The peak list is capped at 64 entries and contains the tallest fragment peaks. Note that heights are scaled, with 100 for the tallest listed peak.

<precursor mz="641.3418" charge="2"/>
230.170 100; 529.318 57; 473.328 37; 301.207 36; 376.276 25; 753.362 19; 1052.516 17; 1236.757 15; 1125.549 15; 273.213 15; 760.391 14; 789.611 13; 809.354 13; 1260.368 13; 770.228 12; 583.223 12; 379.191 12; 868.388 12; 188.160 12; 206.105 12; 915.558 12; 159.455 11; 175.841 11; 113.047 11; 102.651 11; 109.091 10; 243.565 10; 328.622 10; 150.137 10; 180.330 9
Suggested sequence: (+229.16)-AIDMC(+45.99)PK(+229.16) (98%)
Modified residues: a TMT 6/10/11-plex tag on the N-terminus, methylthio (MMTS) blocking on C5 and a TMT 6/10/11-plex tag on K7
Calculated monoisotopic mass: 1280.6697 Da
Matched intensity: 55%
Bonds covered: 5 of 6
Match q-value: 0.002
Ions assigned: 376.276 y(1) +K(+229.16), 473.328 y(2) +P, 753.362 y(4) +MC(+45.99), 868.388 y(5) +D, 301.207 b(1) +(+229.16)-A, 529.318 b(3) +ID, 809.354 b(5) +MC(+45.99), 273.213 a(1), 230.170 cleaved tag

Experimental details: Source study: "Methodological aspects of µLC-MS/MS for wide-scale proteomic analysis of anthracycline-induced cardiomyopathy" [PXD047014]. organism=Oryctolagus cuniculus. Protease for the digest: trypsin. The instrument was Q Exactive, and the fragmentation method was HCD.